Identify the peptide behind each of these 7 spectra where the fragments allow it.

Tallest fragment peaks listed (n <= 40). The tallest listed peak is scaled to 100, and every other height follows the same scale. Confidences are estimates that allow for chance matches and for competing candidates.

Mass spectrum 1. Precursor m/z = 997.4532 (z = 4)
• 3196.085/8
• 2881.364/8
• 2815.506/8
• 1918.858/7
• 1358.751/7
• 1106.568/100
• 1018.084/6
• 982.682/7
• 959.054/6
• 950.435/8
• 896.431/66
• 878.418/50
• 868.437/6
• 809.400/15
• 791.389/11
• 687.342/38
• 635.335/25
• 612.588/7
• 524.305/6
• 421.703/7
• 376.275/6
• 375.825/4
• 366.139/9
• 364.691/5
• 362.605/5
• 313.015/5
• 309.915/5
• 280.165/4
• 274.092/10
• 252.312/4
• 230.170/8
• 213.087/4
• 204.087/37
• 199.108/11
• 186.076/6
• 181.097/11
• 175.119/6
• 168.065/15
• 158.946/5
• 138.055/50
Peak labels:
* 175.119 = y1
* 181.097 = int PT-H2O
* 199.108 = int PT
* 213.087 = int PD
* 230.170 = cleaved tag
* 635.335 = b3
* 687.342 = y6
* 791.389 = b5-H2O
* 809.400 = b5
* 868.437 = a6
* 878.418 = b6-H2O
* 896.431 = b6
* 1106.568 = b8
Peptide call: (+229.16)-NYQSSSPLPTVGSSYSSPDYSLQHFSSS(+79.97)PESQAR (20%); else (+229.16)-NYQSSSPLPTVGSSYSS(+79.97)PDYSLQHFSSSPESQAR (10%); else (+229.16)-NYQSSSPLPTVGSSYSSPDYSLQHFS(+79.97)SSPESQAR (5%); else (+229.16)-NYQSSSPLPTVGSSYSSPDYSLQHFSS(+79.97)SPESQAR (5%); else something else (60%)

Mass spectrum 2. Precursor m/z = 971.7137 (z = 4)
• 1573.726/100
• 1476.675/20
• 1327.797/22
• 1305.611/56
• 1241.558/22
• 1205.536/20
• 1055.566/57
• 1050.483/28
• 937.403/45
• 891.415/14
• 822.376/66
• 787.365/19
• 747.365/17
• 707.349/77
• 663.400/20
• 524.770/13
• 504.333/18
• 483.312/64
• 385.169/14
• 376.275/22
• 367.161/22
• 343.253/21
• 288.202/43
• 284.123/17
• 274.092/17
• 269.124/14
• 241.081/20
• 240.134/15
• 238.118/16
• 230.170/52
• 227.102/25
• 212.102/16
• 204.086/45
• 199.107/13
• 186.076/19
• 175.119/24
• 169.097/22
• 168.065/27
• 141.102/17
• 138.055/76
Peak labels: nothing assigned
Peptide call: no confident match

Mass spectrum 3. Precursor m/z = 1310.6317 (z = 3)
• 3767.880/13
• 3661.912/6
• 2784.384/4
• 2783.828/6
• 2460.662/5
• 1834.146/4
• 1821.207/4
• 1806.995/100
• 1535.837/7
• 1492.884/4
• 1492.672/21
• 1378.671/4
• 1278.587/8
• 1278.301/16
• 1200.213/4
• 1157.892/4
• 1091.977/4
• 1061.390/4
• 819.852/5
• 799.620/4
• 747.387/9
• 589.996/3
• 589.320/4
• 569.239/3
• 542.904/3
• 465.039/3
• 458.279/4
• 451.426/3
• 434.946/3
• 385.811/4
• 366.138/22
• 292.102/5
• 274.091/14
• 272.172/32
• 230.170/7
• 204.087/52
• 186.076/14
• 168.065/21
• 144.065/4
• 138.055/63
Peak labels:
* 230.170 = cleaved tag
* 272.172 = y2
* 458.279 = b2
* 589.320 = b3
* 747.387 = b5
* 1278.587 = b10
* 1492.672 = b12
* 1806.995 = y14-H3PO4
Peptide call: (+229.16)-VEMGTSSQNDVDM(+15.99)SWIPQETLNQINK(+229.16)AS(+79.97)PR (55%); else something else (45%)

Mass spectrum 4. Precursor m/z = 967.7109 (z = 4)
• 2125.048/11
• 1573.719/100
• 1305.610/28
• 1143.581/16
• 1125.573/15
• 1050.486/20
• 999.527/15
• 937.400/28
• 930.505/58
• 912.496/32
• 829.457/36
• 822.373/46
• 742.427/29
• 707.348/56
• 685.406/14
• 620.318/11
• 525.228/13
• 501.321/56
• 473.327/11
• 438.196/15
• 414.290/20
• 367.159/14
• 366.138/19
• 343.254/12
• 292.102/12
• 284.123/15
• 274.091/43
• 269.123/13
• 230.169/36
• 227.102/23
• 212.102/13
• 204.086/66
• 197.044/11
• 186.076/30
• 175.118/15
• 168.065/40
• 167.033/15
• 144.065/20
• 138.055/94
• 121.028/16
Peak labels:
* 175.118 = y1
* 212.102 = int PGG
* 227.102 = int PE
* 230.169 = cleaved tag
* 269.123 = int PGGG
* 284.123 = int PEG
* 343.254 = b1
* 414.290 = b2
* 473.327 = a3
* 501.321 = b3
* 620.318 = y5
* 685.406 = b5
* 707.348 = y6
* 742.427 = b6
* 822.373 = y7
* 829.457 = b7
* 912.496 = b8-H2O
* 930.505 = b8
* 937.400 = y8
* 999.527 = b9-H2O
* 1050.486 = y9
* 1143.581 = b11-H3PO4
* 1305.610 = y12
* 1573.719 = y16
Peptide call: (+229.16)-LASPSGSTSS(+79.97)GLEVVAPEGTSAPGGGPGTLDDSATIC(+57.02)R (50%); else (+229.16)-LASPSGSTS(+79.97)SGLEVVAPEGTSAPGGGPGTLDDSATIC(+57.02)R (20%); else (+229.16)-LASPSGSTSSGLEVVAPEGTS(+79.97)APGGGPGTLDDSATIC(+57.02)R (10%); else (+229.16)-LASPSGSTSSGLEVVAPEGT(+79.97)SAPGGGPGTLDDSATIC(+57.02)R (5%)
Protein: Transcription intermediary factor 1-beta (TRIM28, Q13263)

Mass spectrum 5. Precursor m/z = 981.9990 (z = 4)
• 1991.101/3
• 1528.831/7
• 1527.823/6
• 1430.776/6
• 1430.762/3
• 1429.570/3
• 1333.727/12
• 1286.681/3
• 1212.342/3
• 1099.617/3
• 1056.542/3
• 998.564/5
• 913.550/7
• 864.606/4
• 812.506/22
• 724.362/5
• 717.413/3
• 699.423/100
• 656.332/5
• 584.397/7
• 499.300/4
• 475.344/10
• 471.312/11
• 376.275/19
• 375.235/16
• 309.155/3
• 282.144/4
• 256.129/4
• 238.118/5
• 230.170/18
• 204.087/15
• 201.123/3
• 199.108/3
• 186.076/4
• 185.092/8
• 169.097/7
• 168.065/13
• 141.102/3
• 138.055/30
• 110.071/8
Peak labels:
* 110.071 = immonium H
* 141.102 = int PA-CO
* 169.097 = int PA
* 185.092 = int SP
* 199.108 = int PT
* 201.123 = int LS
* 230.170 = cleaved tag
* 238.118 = int SPA-H2O
* 256.129 = int SPA
* 375.235 = y3
* 471.312 = b3
* 584.397 = b4
* 699.423 = b5
* 812.506 = b6
* 913.550 = b7
* 998.564 = y9
* 1099.617 = y10
* 1333.727 = y12
* 1430.776 = y13
* 1527.823 = y14
* 1528.831 = y14 M+1
Peptide call: (+229.16)-IGALDLTTSSSPTTTTQSPAAS(+79.97)PPPHTGQIPLDLSR (20%); else (+229.16)-IGALDLTTSSS(+79.97)PTTTTQSPAASPPPHTGQIPLDLSR (20%); else (+229.16)-IGALDLTTSSSPTTTTQS(+79.97)PAASPPPHTGQIPLDLSR (20%); else (+229.16)-IGALDLTTS(+79.97)SSPTTTTQSPAASPPPHTGQIPLDLSR (5%); else something else (35%)

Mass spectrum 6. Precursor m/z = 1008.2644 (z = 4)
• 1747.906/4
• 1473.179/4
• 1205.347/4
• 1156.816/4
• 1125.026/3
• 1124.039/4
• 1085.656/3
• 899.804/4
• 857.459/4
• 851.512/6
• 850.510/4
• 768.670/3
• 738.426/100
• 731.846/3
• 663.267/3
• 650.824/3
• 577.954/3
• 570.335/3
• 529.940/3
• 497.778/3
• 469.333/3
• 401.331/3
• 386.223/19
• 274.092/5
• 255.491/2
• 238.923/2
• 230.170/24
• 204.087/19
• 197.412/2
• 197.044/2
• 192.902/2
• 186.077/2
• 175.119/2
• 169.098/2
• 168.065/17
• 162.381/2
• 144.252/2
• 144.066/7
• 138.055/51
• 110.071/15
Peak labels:
* 110.071 = immonium H
* 169.098 = int PA
* 175.119 = y1
* 230.170 = cleaved tag
* 386.223 = b2-H3PO4
* 570.335 = y6
* 738.426 = y8
* 851.512 = y9
Peptide call: (+229.16)-SS(+79.97)PQLDPLRK(+229.16)S(+79.97)PTMEQAVQTASAHLPAPAAVGR (15%); else (+229.16)-SSPQLDPLRK(+229.16)S(+79.97)PTMEQAVQTAS(+79.97)AHLPAPAAVGR (10%); else (+229.16)-SS(+79.97)PQLDPLRK(+229.16)SPTMEQAVQTAS(+79.97)AHLPAPAAVGR (5%); else (+229.16)-SSPQLDPLRK(+229.16)S(+79.97)PTMEQAVQT(+79.97)ASAHLPAPAAVGR (5%); else something else (65%)

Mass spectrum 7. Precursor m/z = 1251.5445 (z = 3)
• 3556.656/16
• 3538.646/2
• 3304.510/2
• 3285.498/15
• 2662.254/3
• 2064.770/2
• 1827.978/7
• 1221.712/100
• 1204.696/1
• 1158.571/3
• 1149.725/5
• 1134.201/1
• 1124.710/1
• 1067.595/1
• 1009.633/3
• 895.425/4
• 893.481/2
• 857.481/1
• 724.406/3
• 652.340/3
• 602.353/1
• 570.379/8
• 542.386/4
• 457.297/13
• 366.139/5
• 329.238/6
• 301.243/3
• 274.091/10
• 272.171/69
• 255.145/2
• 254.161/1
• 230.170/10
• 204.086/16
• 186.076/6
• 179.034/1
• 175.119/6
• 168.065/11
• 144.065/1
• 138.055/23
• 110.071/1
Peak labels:
* 110.071 = immonium H
* 175.119 = y1
* 230.170 = cleaved tag
* 254.161 = y2-H2O
* 255.145 = y2-NH3
* 272.171 = y2
* 301.243 = a1
* 329.238 = b1
* 457.297 = b2
* 542.386 = a3
* 570.379 = b3
* 602.353 = b9-H2O++
* 652.340 = int PVSRPD
* 724.406 = b11++
* 895.425 = y7
* 1009.633 = b7
* 1204.696 = b9-NH3
* 1221.712 = b9
* 1827.978 = b15-H3PO4
Peptide call: (+229.16)-VQIPVSRPDPEPVS(+79.97)DNEEDS(+79.97)YDEEIHDPR (45%); else (+229.16)-VQIPVSRPDPEPVS(+79.97)DNEEDSY(+79.97)DEEIHDPR (30%); else (+229.16)-VQIPVSRPDPEPVSDNEEDS(+79.97)Y(+79.97)DEEIHDPR (10%)
Protein: Tight junction protein 1 (TJP1, Q07157)

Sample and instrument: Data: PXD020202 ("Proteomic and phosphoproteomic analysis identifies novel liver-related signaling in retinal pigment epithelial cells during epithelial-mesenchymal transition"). The sample is from Homo sapiens. The digesting enzyme was trypsin. The instrument was Q Exactive. These are deconvoluted peaks, so an ion of higher charge, the precursor included, can appear at its 1+ m/z.